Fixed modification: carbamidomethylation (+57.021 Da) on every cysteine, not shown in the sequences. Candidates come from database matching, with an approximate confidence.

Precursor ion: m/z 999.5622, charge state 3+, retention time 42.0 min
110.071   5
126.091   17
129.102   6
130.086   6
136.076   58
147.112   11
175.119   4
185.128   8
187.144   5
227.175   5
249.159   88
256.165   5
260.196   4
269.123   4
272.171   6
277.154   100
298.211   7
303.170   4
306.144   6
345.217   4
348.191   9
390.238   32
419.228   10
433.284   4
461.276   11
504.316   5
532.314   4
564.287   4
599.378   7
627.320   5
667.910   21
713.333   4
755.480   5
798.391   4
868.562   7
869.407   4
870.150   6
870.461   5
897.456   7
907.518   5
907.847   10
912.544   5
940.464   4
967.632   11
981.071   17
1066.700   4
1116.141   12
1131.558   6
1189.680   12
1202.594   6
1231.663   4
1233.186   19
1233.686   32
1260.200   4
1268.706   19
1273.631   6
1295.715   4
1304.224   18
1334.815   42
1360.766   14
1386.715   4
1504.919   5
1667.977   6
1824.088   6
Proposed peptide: YLLAASFGNVHGVYK(ac)PGNVVLRPELLK
Match probability: 0.99
Not ruled out: -
PTMs: acetylation on K15
Elemental formula: C141H222N36O36
Monoisotopic mass: 2995.6647 Da
Matched intensity: 87%
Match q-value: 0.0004
Source protein: Fructose-bisphosphate aldolase (fba, Q9X8R6)
Location: 202-228
Residues the ladder does not order: Y1-L2, G8-V10, G12-V13, P16-N18, P23-E24
Matched peaks:
110.071: immonium H
126.091: immonium K(ac)-NH3
129.102: y1-H2O
130.086: y1-NH3
136.076: immonium Y
147.112: y1
185.128: int LA
187.144: y3++
227.175: int LL
249.159: a2
256.165: int LAA
260.196: y2
269.123: int PGN
277.154: b2
298.211: int LLA
306.144: int ASF
390.238: b3
433.284: a4
461.276: b4
504.316: a5
532.314: b5
599.378: y5
667.910: y12++
755.480: y6
868.562: y7
907.518: y25+++
907.847: y25+++ isotope
912.544: y16++
967.632: y8
981.071: y17++
1066.700: y9
1116.141: y20++
1189.680: y21++
1233.186: y22++
1233.686: y22++ isotope
1260.200: y23-NH3++
1268.706: y23++
1295.715: y24-NH3++
1304.224: y24++
1334.815: y12
1360.766: y25++
1504.919: y13
1667.977: y14
1824.088: y16

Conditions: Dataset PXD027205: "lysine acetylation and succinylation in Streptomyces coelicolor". The sample comes from Streptomyces coelicolor. The sample: strain: M145; material: mycelium cells; medium: TSB with 50 mM glucose; time: log phase, 2 days. The protein sample was treated with trypsin for digestion. Spectra from Q Exactive HF-X, fragmentation method HCD.